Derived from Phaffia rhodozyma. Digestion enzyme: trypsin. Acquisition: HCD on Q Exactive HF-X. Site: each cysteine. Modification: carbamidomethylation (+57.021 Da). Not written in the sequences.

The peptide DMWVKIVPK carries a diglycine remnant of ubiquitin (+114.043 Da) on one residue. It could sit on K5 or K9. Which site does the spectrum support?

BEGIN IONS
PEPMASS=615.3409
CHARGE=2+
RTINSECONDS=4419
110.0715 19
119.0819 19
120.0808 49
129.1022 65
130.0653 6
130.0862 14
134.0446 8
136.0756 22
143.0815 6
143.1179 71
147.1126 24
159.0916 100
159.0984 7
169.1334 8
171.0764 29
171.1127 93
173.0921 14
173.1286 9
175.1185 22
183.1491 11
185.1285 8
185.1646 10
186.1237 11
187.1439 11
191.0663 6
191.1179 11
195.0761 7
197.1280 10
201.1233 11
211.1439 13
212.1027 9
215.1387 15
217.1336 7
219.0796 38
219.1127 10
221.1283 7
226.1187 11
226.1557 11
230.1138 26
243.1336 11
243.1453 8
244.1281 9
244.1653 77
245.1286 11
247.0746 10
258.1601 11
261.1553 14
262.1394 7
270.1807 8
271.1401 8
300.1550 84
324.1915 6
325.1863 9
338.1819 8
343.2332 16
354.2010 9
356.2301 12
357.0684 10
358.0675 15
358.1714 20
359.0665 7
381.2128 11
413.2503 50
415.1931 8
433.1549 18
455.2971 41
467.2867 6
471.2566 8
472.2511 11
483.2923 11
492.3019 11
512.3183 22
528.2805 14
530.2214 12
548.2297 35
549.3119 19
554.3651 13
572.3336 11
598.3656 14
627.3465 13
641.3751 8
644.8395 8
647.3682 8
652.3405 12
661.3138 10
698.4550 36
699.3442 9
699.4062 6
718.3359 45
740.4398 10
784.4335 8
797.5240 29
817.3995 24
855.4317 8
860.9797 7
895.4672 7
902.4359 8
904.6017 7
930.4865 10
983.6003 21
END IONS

K5 is the site: DMWVK(+114.04)IVPK. The assignment to K5 agrees with y1 at 147.1126, y2 at 244.1653 and y3 at 343.2332, while the assignment to K9 does not.

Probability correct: 99%
Peaks accounted for: 147.1126 y1, 244.1653 y2, 343.2332 y3, 698.4550 y5, 797.5240 y6, 983.6003 y7, 492.3019 y7++, 247.0746 b2, 433.1549 b3, 129.1022 y1-H2O, 130.0862 y1-NH3, 226.1557 y2-H2O, 549.3119 y8-NH3++, 219.0796 a2, 455.2971 internal VK(+114.04)I, 554.3651 internal VK(+114.04)IV, 641.3751 internal WVK(+114.04)I, 159.0916 Imm-W